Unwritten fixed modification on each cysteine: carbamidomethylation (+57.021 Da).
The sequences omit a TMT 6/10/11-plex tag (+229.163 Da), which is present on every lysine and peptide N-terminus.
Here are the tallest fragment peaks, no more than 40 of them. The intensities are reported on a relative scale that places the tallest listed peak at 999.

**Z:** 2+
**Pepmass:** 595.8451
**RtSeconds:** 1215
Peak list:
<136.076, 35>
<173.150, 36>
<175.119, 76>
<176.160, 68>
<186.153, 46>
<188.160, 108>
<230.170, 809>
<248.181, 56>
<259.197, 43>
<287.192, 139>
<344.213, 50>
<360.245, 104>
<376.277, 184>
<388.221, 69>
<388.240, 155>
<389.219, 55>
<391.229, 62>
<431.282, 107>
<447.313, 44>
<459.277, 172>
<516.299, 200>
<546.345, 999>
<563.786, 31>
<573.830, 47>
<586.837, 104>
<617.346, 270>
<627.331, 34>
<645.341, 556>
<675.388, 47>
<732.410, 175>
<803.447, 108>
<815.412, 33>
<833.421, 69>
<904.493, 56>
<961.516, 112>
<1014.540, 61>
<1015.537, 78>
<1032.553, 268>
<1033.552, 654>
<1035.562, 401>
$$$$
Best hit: GTAGEP(+15.99)GK [70%]
Observed mass: 1189.676 Da
Annotated peaks: 376.277 [y1 +K], 546.345 [y3 +P(+15.99)G], 675.388 [y4 +E], 732.410 [y5 +G], 803.447 [y6 +A], 904.493 [y7 +T], 287.192 [b1 +G], 388.240 [b2 +T], 459.277 [b3 +A], 516.299 [b4 +G], 645.341 [b5 +E], 815.412 [b7 +P(+15.99)G], 627.331 [b5-H2O], 259.197 [a1], 360.245 [a2], 431.282 [a3], 617.346 [a5], 586.837 [precursor-H2O 2+], 230.170 [whole tag]

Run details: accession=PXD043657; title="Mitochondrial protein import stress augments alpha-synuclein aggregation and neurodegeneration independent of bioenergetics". The sample derives from Mus musculus. Triton X-100 insoluble spinal cord fraction, EasyPep trypsin/Lys-C digestion, TMT labelling, pooled, high-pH reversed-phase fractionation into 8 fractions, 135 min nanoLC gradient, Orbitrap Fusion Lumos, MS2 at 50k resolution. Sample details: material: spinal cord, Triton X-100 insoluble fraction; extract: 0.5% Triton X-100 insoluble fraction. Enzyme: trypsin. Tandem mass spectra were obtained on Orbitrap Fusion Lumos.